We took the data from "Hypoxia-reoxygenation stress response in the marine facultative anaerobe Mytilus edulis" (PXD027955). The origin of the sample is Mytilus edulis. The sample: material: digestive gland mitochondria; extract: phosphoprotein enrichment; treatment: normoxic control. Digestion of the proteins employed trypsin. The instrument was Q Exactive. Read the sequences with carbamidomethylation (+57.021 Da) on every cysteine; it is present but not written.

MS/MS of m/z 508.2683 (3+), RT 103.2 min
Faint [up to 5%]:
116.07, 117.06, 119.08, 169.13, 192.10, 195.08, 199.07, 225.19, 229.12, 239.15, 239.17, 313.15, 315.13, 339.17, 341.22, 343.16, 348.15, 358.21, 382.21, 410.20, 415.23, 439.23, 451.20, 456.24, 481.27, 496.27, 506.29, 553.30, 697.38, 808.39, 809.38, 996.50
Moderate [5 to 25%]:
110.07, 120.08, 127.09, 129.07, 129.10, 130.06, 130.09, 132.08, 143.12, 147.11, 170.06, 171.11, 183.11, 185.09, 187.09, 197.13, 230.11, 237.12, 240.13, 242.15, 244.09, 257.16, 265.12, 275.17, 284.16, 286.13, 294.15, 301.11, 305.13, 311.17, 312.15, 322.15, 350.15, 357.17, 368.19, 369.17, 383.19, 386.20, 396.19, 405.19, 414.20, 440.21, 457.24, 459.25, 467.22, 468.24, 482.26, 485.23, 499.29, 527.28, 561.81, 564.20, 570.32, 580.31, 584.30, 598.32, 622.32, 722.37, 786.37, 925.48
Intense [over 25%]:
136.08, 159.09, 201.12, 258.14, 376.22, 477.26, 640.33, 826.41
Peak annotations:
147.11 → y1
275.17 → y2
376.22 → y3
477.26 → y4
640.33 → y5
826.41 → y6
925.48 → y7
996.50 → y8
171.11 → b2
242.15 → b3
357.17 → b4
414.20 → b5
527.28 → b6
598.32 → b7
697.38 → b8
129.10 → y1-H2O
130.09 → y1-NH3
257.16 → y2-H2O
258.14 → y2-NH3
358.21 → y3-H2O
459.25 → y4-H2O
622.32 → y5-H2O
312.15 → y5-NH3 2+
808.39 → y6-H2O
809.38 → y6-NH3
405.19 → y6-NH3 2+
339.17 → b4-H2O
396.19 → b5-H2O
580.31 → b7-H2O
143.12 → a2
386.20 → a5
499.29 → a6
570.32 → a7
129.07 → int(GA)
230.11 → int(TQ)
237.12 → int(YT-CO)
244.09 → int(GAD)
265.12 → int(YT)
301.11 → int(GADG)
322.15 → int(WY-CO)
341.22 → int(GLAV)
350.15 → int(WY)
451.20 → int(WYT)
136.08 → Imm-Y
159.09 → Imm-W
Possible sequences:
1. IGADGLAVWYTTQK, 99%
Molecular formula: C70H107N17O21; Backbone bonds with an ion: 12 of 13; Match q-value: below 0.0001; Residues the ladder does not order: I1-G2